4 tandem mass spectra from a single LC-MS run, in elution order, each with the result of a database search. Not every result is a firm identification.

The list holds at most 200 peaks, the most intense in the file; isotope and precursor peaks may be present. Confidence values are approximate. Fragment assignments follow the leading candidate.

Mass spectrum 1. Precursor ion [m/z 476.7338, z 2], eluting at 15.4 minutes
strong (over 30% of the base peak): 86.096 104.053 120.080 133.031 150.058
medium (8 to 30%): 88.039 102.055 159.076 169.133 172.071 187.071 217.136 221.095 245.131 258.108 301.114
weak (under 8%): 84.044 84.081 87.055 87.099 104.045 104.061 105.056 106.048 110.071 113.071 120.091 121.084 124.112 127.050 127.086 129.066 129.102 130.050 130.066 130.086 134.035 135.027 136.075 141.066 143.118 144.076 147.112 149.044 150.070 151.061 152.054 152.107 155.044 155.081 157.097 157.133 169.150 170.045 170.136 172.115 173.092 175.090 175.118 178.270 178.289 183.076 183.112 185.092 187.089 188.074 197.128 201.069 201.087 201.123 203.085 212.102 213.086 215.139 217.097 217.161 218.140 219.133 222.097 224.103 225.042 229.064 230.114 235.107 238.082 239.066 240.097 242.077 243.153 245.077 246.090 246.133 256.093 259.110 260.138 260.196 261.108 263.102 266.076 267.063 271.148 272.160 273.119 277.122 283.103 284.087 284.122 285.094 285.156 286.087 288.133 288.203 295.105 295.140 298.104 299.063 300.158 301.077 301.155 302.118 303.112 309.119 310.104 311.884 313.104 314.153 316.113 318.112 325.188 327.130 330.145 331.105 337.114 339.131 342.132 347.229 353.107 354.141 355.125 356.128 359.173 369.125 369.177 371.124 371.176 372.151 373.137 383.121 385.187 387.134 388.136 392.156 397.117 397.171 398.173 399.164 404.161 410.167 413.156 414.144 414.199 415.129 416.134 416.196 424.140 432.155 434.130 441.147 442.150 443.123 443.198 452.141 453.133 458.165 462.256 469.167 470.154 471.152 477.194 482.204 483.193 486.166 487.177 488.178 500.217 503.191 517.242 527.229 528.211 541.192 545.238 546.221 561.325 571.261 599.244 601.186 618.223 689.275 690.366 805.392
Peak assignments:
y1	147.11
y2	260.20
y3	347.23
y4	462.26
y5	561.33
y6	690.37
y7	805.39
b2	263.10
y1-H2O	129.10
y1-NH3	130.09
y5-H2O²⁺	272.16
a2	235.11
imm(E-H2O)	84.04
imm(K-NH3)	84.08
imm(L/I)	86.10
imm(D)	88.04
imm(E)	102.06
imm(F)	120.08
imm(L/I) isotope	87.10
imm(F) isotope	121.08
Best match: FDEVDSLK
Probability: 90%
Next best: none
Chemical formula: C42H65N9O16; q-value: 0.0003; Observed mass: 951.453 Da; Peptide ends: one end was not made by the enzyme

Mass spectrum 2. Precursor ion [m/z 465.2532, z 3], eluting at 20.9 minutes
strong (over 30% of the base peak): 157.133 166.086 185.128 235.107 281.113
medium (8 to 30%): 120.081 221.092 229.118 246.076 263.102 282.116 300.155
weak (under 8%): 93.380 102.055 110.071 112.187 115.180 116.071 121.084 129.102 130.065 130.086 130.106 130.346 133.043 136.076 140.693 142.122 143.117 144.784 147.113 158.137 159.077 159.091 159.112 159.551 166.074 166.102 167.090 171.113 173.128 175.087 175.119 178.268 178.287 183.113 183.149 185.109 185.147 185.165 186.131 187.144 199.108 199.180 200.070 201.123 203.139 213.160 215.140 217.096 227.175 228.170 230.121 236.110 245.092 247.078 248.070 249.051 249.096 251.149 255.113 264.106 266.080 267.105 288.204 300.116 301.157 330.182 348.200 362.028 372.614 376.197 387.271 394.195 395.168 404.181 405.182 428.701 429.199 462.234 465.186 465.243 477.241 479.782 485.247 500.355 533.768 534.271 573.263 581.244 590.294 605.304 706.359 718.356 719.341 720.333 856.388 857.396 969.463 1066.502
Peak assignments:
y1	147.11
y3	462.23
y4	590.29
y5	719.34
y6	856.39
y6²⁺	428.70
y7²⁺	485.25
y8²⁺	533.77
b2	227.18
y1-H2O	129.10
y1-NH3	130.09
y2-NH3²⁺	130.07
y4-NH3	573.26
a2	199.18
imm(E)	102.06
imm(H)	110.07
imm(W)	159.09
y1-H2O isotope	130.11
y6²⁺ isotope	429.20
y8²⁺ isotope	534.27
y6 isotope	857.40
Best match: IITPIHEQWEK
Probability: 90%
Next best: none
Chemical formula: C65H100N16O18; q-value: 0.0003; Observed mass: 1392.738 Da; Peptide ends: one end was not made by the enzyme

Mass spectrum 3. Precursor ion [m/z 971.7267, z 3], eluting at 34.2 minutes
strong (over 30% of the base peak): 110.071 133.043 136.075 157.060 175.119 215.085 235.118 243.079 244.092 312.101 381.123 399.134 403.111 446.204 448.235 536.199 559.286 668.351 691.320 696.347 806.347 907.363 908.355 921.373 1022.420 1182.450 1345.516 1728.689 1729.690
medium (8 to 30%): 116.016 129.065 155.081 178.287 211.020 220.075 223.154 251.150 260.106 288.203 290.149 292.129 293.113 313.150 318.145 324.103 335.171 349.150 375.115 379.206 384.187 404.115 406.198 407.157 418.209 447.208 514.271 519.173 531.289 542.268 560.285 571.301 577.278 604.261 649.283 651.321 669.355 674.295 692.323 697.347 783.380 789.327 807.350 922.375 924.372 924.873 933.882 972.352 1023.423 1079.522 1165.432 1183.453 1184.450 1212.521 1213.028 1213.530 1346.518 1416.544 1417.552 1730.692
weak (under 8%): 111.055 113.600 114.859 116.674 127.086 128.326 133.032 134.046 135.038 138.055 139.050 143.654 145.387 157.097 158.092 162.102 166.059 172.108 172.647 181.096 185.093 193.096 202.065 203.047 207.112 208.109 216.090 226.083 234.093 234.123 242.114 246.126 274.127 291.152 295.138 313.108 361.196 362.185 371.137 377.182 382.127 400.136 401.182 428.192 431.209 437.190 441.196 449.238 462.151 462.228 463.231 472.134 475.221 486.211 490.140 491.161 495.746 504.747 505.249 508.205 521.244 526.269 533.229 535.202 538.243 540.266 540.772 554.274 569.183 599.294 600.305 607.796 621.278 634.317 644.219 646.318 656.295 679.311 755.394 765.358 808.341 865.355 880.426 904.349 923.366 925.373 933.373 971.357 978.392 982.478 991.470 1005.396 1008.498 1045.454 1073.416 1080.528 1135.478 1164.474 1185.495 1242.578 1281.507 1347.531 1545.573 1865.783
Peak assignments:
y1	175.12
y2	288.20
y3	448.24
y4	577.28
y5	691.32
y6	806.35
y7	921.37
y8	1022.42
y9	1182.45
y10	1345.52
y11	1416.54
y14	1728.69
y15²⁺	933.37
y18²⁺	1135.48
y20²⁺	1212.52
b2	243.08
b3	403.11
b4	490.14
b6	644.22
y1-NH3	158.09
y3-NH3	431.21
y5-NH3	674.30
y6-NH3	789.33
y7-NH3	904.35
y8-NH3	1005.40
y9-NH3	1165.43
y15-H2O²⁺	924.37
b4-H2O	472.13
b5-H2O	569.18
a1	116.02
a2	215.09
a3	375.12
a4	462.15
internal PG-CO	127.09
internal PG	155.08
internal SP-CO	157.10
internal SP	185.09
internal LH-CO	223.15
internal NE-H2O	226.08
internal HP	235.12
internal SPG	242.11
internal NE	244.09
internal LH	251.15
internal VC[Carbamidomethyl]	260.11
internal YQ	292.13
internal PSQ-H2O	295.14
internal PSQ	313.15
internal PGY	318.15
internal YC[Carbamidomethyl]	324.10
internal GYQ	349.15
internal QLH	379.21
internal PSQA	384.19
internal PGYQ	446.20
internal PGYQL	559.29
internal PGYQLH	696.35
imm(H)	110.07
imm(C(cam))	133.04
imm(Y)	136.08
imm(C(cam)) isotope	134.05
a2 isotope	216.09
b3 isotope	404.12
internal PGYQ isotope	447.21
y3 isotope	449.24
internal PGYQL isotope	560.29
y5 isotope	692.32
internal PGYQLH isotope	697.35
y6 isotope	807.35
y7 isotope	922.38
y15-H2O²⁺ isotope	924.87
y15-H2O²⁺ 2nd isotope	925.37
y15²⁺ isotope	933.88
y8 isotope	1023.42
y9 isotope	1183.45
y9 2nd isotope	1184.45
y20²⁺ isotope	1213.03
y20²⁺ 2nd isotope	1213.53
y10 isotope	1346.52
y10 2nd isotope	1347.53
y11 isotope	1417.55
y14 isotope	1729.69
y14 2nd isotope	1730.69
Best match: C[Pyro-carbamidomethyl]VC[Carbamidomethyl]SPGYQLHPSQAYC[Carbamidomethyl]TDDNEC[Carbamidomethyl]LR
Probability: 75%
Next best: none
Observed mass: 2912.158 Da

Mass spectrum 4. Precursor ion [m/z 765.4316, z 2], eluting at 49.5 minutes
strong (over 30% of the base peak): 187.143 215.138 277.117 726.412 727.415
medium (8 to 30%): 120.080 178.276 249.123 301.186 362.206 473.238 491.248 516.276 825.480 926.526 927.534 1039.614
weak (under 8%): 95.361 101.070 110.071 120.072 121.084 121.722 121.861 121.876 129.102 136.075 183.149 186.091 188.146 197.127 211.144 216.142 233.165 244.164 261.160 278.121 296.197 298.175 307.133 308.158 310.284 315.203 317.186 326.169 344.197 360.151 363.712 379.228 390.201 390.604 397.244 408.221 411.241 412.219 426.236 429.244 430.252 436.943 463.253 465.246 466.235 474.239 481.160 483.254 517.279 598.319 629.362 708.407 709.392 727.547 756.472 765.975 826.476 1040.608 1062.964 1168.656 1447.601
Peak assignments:
y2	244.16
y3	301.19
y4	429.24
y5	516.28
y6	629.36
y7	726.41
y7²⁺	363.71
y8	825.48
y9	926.53
y10	1039.61
y11	1168.66
b2	215.14
b3	362.21
b4	491.25
y1-H2O	129.10
y4-NH3	412.22
y7-H2O	708.41
y7-NH3	709.39
b2-H2O	197.13
b3-H2O	344.20
b4-H2O	473.24
a2	187.14
a4	463.25
internal PL-CO	183.15
internal PL	211.14
internal LF-CO	233.17
internal FE-CO	249.12
internal LF	261.16
internal FE	277.12
internal TVP	298.18
internal LFE	390.20
internal VPLS	397.24
internal PLSQ	426.24
internal PLSQG	483.25
imm(Q)	101.07
imm(F)	120.08
imm(F) isotope	121.08
a2 isotope	188.15
b2 isotope	216.14
internal FE isotope	278.12
b4-H2O isotope	474.24
y5 isotope	517.28
y7 isotope	727.42
y9 isotope	927.53
Best match: TLFEITVPLSQGPK
Probability: 99%
Next best: none
Chemical formula: C71H116N16O21; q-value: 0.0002; Observed mass: 1528.849 Da

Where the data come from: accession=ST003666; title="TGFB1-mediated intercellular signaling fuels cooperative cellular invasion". This one is from Homo sapiens. Sample details: material: conditioned medium; strain: follower subpopulation. Digestion: trypsin. Instrument = Thermo Orbitrap Fusion Lumos Tribrid; fragmentation = HCD.